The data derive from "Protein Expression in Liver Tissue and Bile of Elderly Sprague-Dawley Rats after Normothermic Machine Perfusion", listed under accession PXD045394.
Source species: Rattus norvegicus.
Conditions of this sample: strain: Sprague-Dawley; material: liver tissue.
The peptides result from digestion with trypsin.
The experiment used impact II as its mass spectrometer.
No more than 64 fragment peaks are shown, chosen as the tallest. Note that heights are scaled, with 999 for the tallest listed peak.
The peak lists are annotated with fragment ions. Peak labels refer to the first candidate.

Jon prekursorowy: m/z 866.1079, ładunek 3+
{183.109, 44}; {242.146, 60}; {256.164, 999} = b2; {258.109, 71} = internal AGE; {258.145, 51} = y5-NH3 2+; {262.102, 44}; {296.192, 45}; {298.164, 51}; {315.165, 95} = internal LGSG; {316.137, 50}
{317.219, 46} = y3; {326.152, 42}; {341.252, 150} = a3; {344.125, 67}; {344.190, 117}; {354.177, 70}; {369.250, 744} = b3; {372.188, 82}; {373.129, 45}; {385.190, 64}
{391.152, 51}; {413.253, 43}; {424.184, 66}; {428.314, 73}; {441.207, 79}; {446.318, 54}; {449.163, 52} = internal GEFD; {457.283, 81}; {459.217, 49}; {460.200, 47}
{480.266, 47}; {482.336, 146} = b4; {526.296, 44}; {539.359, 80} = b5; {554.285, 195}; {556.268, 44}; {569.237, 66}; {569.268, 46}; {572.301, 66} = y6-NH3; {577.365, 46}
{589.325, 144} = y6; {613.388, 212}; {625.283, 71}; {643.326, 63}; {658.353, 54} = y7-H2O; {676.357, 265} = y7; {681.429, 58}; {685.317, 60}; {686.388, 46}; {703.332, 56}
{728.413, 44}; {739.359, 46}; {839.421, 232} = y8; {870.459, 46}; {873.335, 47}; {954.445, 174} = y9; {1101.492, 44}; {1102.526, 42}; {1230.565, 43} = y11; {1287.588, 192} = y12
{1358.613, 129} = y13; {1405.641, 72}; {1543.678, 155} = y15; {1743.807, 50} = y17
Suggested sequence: (carb)-VLILGSGGLSIGQAGEFDYSGSQAVK
Confidence in the match: fairly high, 90%
Modified residues: carbamylation on the N-terminus
Elemental formula: C114H182N30O39
Theoretical neutral mass: 2595.3180 Da
Precursor mass error: -6.2 ppm
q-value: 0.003
Taxon: Rattus norvegicus
Neutral mass: 2595.302 Da